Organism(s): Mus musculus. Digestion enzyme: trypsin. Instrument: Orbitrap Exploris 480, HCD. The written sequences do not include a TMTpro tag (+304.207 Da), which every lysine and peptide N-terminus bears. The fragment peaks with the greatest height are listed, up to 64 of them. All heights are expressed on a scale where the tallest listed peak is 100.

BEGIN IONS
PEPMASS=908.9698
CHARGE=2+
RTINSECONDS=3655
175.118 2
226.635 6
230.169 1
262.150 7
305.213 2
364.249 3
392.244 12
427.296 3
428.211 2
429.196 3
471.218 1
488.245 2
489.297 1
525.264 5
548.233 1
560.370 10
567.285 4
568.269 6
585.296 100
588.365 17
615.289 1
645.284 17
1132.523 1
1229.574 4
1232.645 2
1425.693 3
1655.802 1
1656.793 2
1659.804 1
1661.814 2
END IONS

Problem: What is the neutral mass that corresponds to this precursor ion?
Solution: Applying (m/z − 1.00728) × 2 yields 1815.925 Da.

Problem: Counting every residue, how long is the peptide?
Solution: 14 amino acid residues.

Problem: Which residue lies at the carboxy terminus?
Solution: R (arginine).

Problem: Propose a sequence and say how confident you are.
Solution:
* SPVPPYTADPPESR 99%

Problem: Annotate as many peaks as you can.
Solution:
y1 175.118
y2 262.150
whole tag 305.213
a1 364.249
b1 392.244
y4-NH3 471.218
y4 488.245
b2 489.297
internal PYTAD 548.233
a3 560.370
y5-H2O 567.285
y5-NH3 568.269
y5 585.296
b3 588.365
y11^2 615.289
internal PPYTAD 645.284
y10 1132.523
y11 1229.574
b9 1232.645
y13 1425.693

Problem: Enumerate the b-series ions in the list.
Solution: b1, b2, b3 and b9.